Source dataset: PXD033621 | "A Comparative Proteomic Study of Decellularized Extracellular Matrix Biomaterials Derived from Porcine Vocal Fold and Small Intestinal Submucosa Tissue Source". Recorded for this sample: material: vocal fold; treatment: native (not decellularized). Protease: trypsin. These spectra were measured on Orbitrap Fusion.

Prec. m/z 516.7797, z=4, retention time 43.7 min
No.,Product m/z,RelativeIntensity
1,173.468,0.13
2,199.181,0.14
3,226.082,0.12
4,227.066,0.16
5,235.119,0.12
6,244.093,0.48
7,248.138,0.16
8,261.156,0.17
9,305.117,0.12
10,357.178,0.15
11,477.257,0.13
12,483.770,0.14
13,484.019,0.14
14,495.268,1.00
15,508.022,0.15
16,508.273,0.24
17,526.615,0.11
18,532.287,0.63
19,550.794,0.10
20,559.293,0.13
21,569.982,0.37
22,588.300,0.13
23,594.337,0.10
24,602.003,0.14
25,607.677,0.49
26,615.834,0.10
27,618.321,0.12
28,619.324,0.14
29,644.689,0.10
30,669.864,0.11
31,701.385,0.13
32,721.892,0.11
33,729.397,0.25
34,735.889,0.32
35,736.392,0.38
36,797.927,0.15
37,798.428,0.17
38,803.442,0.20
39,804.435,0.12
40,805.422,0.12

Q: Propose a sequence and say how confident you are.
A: DQLIHNLLKEEHVPHNK, 99%

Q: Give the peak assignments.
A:
226.082 b2-H2O
227.066 b2-NH3
235.119 int PH
244.093 b2
248.138 y4++
261.156 y2
357.178 b3
477.257 y4-H2O
495.268 y4
532.287 y13+++
559.293 y9++
569.982 y14+++
594.337 y5
607.677 y15+++
615.834 y10++
729.397 y12++
735.889 b12++
736.392 b12++ isotope
797.927 y13++
798.428 y13++ isotope

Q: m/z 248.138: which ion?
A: At m/z 248.138 the ion is y4++, which denotes the last 4 residues (PHNK), charge 2+.

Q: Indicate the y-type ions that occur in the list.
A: y2, y4, y5, y9, y10, y12, y13, y14 and y15.

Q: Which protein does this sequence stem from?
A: L-lactate dehydrogenase A chain (LDHA, P00339), residues 6 to 22; the same sequence is also encoded elsewhere (other genes: 2).

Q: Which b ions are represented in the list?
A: b2, b3 and b12.